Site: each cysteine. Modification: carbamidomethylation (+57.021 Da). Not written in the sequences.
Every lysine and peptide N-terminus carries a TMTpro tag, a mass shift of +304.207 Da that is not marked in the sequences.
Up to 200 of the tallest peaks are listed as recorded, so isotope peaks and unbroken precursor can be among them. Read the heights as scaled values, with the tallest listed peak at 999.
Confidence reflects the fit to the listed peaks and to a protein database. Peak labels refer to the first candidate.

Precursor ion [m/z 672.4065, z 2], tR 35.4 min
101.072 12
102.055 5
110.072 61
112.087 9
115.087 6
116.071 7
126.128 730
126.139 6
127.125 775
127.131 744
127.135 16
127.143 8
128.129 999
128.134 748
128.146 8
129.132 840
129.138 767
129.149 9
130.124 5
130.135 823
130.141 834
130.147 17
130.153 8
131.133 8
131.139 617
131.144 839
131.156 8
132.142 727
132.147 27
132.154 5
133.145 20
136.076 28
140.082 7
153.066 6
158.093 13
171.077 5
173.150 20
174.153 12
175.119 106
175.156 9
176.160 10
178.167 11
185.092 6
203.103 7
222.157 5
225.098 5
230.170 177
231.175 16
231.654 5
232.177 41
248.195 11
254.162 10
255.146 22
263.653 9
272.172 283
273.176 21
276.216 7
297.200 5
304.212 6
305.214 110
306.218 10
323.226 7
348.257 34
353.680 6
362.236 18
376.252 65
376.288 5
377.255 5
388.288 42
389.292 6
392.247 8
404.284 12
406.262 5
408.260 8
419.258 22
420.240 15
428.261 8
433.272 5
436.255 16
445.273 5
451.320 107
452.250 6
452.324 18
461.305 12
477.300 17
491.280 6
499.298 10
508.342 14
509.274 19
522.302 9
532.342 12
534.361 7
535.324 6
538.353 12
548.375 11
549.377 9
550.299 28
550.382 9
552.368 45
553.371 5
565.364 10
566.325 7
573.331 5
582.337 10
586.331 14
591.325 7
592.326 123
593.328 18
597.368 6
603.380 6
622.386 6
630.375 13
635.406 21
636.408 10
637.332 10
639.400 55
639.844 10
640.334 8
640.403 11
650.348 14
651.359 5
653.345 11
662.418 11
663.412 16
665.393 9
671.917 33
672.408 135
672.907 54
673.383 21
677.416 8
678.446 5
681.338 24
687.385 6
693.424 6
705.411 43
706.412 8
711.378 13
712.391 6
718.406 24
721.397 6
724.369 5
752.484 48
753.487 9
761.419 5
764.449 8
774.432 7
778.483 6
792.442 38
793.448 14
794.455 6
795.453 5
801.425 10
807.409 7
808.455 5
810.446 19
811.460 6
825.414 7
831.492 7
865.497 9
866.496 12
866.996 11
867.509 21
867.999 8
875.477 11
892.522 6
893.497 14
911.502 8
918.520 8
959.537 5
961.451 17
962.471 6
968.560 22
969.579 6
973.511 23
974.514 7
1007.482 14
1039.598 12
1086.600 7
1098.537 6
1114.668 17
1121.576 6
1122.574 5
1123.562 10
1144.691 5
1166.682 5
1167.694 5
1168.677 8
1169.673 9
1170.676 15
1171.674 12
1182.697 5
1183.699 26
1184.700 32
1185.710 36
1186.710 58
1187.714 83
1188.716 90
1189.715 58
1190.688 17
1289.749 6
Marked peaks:
mz,ion
451.320,y1 +K
552.368,y2 +T
639.400,y3 +S
752.484,y4 +L
867.509,y5 +D
968.560,y6 +T
376.252,b1 +A
477.300,b2 +T
592.326,b3 +D
705.411,b4 +L
792.442,b5 +S
893.497,b6 +T
534.361,y2-18
774.432,b5-18
875.477,b6-18
348.257,a1
677.416,a4
764.449,a5
865.497,a6
672.408,precursor^2
305.214,tag ion
126.128,reporter
127.125,reporter
127.131,reporter
127.135,reporter
128.129,reporter
128.134,reporter
129.132,reporter
129.138,reporter
130.135,reporter
130.141,reporter
130.147,reporter
131.133,reporter
131.139,reporter
131.144,reporter
132.142,reporter
132.147,reporter
132.154,reporter
133.145,reporter
306.218,tag ion iso1
377.255,b1 iso1
452.324,y1 iso1
553.371,y2 iso1
593.328,b3 iso1
640.403,y3 iso1
672.907,precursor^2 iso1
706.412,b4 iso1
753.487,y4 iso1
793.448,b5 iso1
794.455,b5 iso2
795.453,b5 iso3
Top hit: ATDLSTK
Match confidence: 0.99
Modified residues: only the fixed ones
Matched intensity: 81%
Cleavages seen: 6 of 6
Stretches of unproven order: none
Probably mixed in: GVAADLSHCNTPSQVR/3 at m/z 672.68, with y1 175.119, b2 461.305, b3 532.342, y5 586.331, b4 603.380, b5 718.406, y7 801.425, b6 831.492, b7 918.520, y8 961.451

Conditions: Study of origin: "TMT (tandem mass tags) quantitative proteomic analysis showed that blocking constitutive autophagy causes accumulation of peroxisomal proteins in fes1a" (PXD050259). Sample source (organism): Arabidopsis thaliana. Experimental condition: material: seedlings; medium: MS solid medium. The proteins had been digested by trypsin. Instrument: Q Exactive HF, HCD.